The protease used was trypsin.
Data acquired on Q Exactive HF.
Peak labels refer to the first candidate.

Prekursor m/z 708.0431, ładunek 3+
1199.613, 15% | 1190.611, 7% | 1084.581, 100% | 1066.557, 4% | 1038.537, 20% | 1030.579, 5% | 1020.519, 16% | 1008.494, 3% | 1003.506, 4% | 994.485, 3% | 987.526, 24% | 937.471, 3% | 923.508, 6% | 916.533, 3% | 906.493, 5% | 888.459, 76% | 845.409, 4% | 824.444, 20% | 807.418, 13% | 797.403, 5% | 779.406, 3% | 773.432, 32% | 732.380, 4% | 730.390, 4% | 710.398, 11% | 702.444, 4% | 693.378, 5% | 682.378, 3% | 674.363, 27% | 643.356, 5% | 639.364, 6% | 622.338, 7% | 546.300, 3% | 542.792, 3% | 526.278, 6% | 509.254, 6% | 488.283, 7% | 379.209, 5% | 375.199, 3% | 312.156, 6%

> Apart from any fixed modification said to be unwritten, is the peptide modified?
No, none.

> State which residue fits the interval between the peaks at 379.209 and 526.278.
The residue matching the gap of 147.069 is phenylalanine (F), residue mass 147.068.

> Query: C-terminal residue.
Arginine [R].

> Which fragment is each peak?
m/z 312.156: VDP internal
m/z 375.199: y3
m/z 379.209: b3
m/z 488.283: y4
m/z 509.254: b4-NH3
m/z 526.278: b4
m/z 542.792: y9++
m/z 622.338: b5-NH3
m/z 639.364: b5
m/z 674.363: y5
m/z 693.378: b6-NH3
m/z 710.398: b6
m/z 773.432: y6
m/z 807.418: b7-NH3
m/z 824.444: b7
m/z 888.459: y7
m/z 906.493: b8-NH3
m/z 923.508: b8
m/z 987.526: y8
m/z 1020.519: b9-H2O
m/z 1038.537: b9
m/z 1084.581: y9
m/z 1199.613: y10

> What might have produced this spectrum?
QIHFLANVDPVDVWLAER
Confidence: 99%